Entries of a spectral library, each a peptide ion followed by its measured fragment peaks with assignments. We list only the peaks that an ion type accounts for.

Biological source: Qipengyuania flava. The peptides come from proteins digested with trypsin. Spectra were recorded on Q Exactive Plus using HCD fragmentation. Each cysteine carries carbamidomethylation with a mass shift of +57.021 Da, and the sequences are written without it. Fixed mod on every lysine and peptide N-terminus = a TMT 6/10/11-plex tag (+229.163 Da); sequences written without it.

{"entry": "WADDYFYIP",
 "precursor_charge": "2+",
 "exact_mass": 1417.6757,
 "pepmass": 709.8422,
 "mz": [116.070, 120.081, 136.075, 229.152, 230.170, 416.247, 487.284, 602.311, 717.338, 880.401, 999.478, 1027.470, 1190.532],
 "RelativeIntensity": [33, 81, 100, 3, 29, 5, 2, 11, 39, 54, 16, 47, 14],
 "annotation": ["y(1)+", "immonium F", "immonium Y", "y(2)+", "whole tag", "b(1)+", "b(2)+", "b(3)+", "b(4)+", "b(5)+", "a(6)+", "b(6)+", "b(7)+"]}
Confidence: very high, 99%

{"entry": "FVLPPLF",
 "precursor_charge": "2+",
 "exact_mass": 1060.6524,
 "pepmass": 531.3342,
 "mz": [120.081, 166.086, 183.149, 195.113, 211.144, 230.170, 279.170, 308.196, 349.242, 376.224, 377.237, 448.313, 473.273, 476.306, 561.399, 589.390, 686.443],
 "RelativeIntensity": [19, 8, 5, 2, 4, 4, 1, 3, 2, 4, 11, 4, 7, 36, 3, 100, 2],
 "annotation": ["immonium F", "y(1)+", "int. LP-CO", "int. PP", "int. LP", "whole tag", "y(2)+", "int. LPP", "a(1)+", "y(3)+", "b(1)+", "a(2)+", "y(4)+", "b(2)+", "a(3)+", "b(3)+", "b(4)+"]}
Confidence: very high, 99%

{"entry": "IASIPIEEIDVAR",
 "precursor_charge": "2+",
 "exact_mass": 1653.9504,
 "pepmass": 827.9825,
 "mz": [102.055, 112.087, 158.092, 175.118, 183.148, 211.143, 229.128, 230.169, 246.155, 315.259, 340.186, 343.253, 345.224, 414.290, 460.250, 473.327, 483.311, 501.322, 573.335, 582.313, 586.410, 596.397, 614.406, 697.338, 702.376, 819.468, 824.539, 953.583, 1041.554, 1082.624, 1154.641, 1241.671, 1310.742, 1312.708],
 "RelativeIntensity": [6, 5, 9, 49, 7, 8, 7, 100, 10, 35, 7, 50, 79, 34, 5, 9, 12, 71, 15, 5, 17, 20, 69, 12, 13, 6, 10, 10, 71, 7, 9, 19, 15, 41],
 "annotation": ["immonium E", "immonium R-NH3", "y(1)-NH3+", "y(1)+", "int. IP-CO", "int. IP", "y(2)-NH3+", "whole tag", "y(2)+", "a(1)+", "int. PIE", "b(1)+", "y(3)+", "b(2)+", "y(4)+", "a(3)+", "b(3)-H2O+", "b(3)+", "y(5)+", "int. PIEEI", "a(4)+", "b(4)-H2O+", "b(4)+", "int. PIEEID", "y(6)+", "precursor-NH3++", "b(6)+", "b(7)+", "y(9)+", "b(8)+", "y(10)+", "y(11)+", "b(10)+", "y(12)+"]}
Confidence: very high, 99%

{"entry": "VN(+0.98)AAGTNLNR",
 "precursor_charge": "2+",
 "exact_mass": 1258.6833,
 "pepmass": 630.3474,
 "mz": [112.087, 158.093, 175.119, 230.170, 272.133, 301.241, 329.237, 385.218, 444.265, 515.301, 586.334, 621.342, 621.840, 744.407, 745.396, 799.407, 816.430, 858.449, 914.424, 931.458, 971.526],
 "RelativeIntensity": [4, 8, 24, 50, 9, 18, 27, 3, 100, 3, 4, 8, 11, 2, 3, 8, 97, 11, 5, 29, 3],
 "annotation": ["immonium R-NH3", "y(1)-NH3+", "y(1)+", "whole tag", "y(2)-NH3+", "a(1)+", "b(1)+", "y(3)-NH3+", "b(2)+", "b(3)+", "b(4)+", "precursor-H2O++", "precursor-NH3++", "b(6)+", "y(7)+", "y(8)-NH3+", "y(8)+", "b(7)+", "y(9)-NH3+", "y(9)+", "b(8)+"]}
Confidence: very high, 99%

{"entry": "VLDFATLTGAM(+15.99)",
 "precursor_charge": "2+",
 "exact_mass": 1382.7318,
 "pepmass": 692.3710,
 "mz": [102.055, 120.081, 159.076, 166.053, 173.092, 187.144, 197.128, 215.138, 230.113, 230.170, 237.090, 294.111, 301.243, 329.238, 331.161, 377.148, 395.158, 442.322, 557.349, 676.420, 704.416, 747.456, 775.453, 848.506, 858.490, 876.501, 971.576, 989.577, 1072.612, 1090.630, 1129.638],
 "RelativeIntensity": [3, 10, 6, 100, 13, 4, 4, 3, 8, 16, 26, 13, 5, 12, 1, 2, 11, 8, 37, 2, 24, 3, 36, 3, 23, 39, 6, 6, 4, 5, 4],
 "annotation": ["y(1)-CH4SO+", "immonium F", "int. TG", "y(1)+", "y(2)-CH4SO+", "int. TL-CO", "int. TL-H2O", "int. TL", "y(3)-CH4SO+", "whole tag", "y(2)+", "y(3)+", "a(1)+", "b(1)+", "y(4)-CH4SO+", "y(4)-H2O+", "y(4)+", "b(2)+", "b(3)+", "a(4)+", "b(4)+", "a(5)+", "b(5)+", "a(6)+", "b(6)-H2O+", "b(6)+", "b(7)-H2O+", "b(7)+", "b(8)-H2O+", "b(8)+", "b(9)-H2O+"]}
Confidence: very high, 99%

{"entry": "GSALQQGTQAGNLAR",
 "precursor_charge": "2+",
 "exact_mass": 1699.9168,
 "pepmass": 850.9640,
 "mz": [112.087, 158.090, 175.118, 229.129, 230.170, 259.196, 287.192, 342.212, 359.237, 374.223, 417.266, 445.260, 473.290, 530.350, 558.347, 601.347, 686.401, 814.456, 841.959, 842.454, 887.468, 972.529, 1015.519, 1100.585, 1126.562, 1143.587, 1228.652, 1256.682, 1327.690, 1526.791],
 "RelativeIntensity": [8, 10, 72, 9, 64, 9, 16, 8, 10, 35, 17, 52, 8, 12, 76, 14, 70, 55, 18, 100, 43, 17, 54, 18, 11, 48, 10, 17, 13, 36],
 "annotation": ["immonium R-NH3", "y(1)-NH3+", "y(1)+", "y(2)-NH3+", "whole tag", "a(1)+", "b(1)+", "y(3)-NH3+", "y(3)+", "b(2)+", "a(3)+", "b(3)+", "y(4)+", "a(4)+", "b(4)+", "y(6)+", "b(5)+", "b(6)+", "precursor-H2O++", "precursor-NH3++", "y(9)+", "b(8)+", "y(10)+", "b(9)+", "y(11)-NH3+", "y(11)+", "b(11)+", "y(12)+", "y(13)+", "b(14)+"]}
Confidence: very high, 99%